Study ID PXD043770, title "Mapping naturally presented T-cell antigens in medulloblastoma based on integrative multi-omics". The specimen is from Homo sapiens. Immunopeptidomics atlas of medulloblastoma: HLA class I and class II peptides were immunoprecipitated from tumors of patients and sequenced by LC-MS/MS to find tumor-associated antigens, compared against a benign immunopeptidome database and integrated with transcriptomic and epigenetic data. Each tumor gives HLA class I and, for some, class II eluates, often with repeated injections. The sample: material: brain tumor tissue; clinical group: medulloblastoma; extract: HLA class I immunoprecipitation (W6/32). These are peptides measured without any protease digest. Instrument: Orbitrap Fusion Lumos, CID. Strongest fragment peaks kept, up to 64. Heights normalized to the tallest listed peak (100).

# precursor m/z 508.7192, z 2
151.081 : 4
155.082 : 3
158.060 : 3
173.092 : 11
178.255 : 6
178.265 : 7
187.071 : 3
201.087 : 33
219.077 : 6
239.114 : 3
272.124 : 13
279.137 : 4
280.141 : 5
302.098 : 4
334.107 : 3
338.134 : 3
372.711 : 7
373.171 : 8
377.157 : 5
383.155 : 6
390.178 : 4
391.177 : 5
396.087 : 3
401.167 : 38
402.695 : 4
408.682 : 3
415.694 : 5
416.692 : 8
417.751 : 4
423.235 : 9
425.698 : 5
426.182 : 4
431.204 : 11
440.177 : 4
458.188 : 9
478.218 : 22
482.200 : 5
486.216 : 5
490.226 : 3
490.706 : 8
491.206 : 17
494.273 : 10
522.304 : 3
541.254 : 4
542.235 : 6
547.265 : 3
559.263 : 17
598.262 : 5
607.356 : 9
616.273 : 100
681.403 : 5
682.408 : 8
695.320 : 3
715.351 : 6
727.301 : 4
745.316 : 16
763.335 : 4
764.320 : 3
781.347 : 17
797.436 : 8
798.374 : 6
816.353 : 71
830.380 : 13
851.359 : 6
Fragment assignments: y3+ +HSF 390.178 | y5+ +PE 616.273 | y6+ +E 745.316 | y7+ +A 816.353 | y7++ 408.682 | b2+ +AE 201.087 | b3+ +A 272.124 | b4+ +E 401.167 | b7+ +PEH 764.320 | b8+ +S 851.359 | b8++ 426.182 | y5-H2O+ 598.262 | y6-H2O+ 727.301 | b4-H2O+ 383.155 | a2+ 173.092 | a4+ 373.171
Potential peptides:
#1 AEAEPEHSF [secure, 99%]
Mods: none
Chemical formula: C44H61N11O17
Calculated monoisotopic mass: 1015.4247 Da
Precursor error: -0.8 ppm
Source protein: Plectin (PLEC, Q15149)
Organism: Homo sapiens
Precursor neutral mass: 1015.424 Da
Stretches of unproven order: A1-E2, P5-E6
Probable second peptide in the scan: GEDGVQHQF [z=2] - b2+ 187.071 | b3+ 302.098 | y3+ 431.204 | b5+ 458.188 | y4+ 559.263 | y6+ 715.351 | y7+ 830.380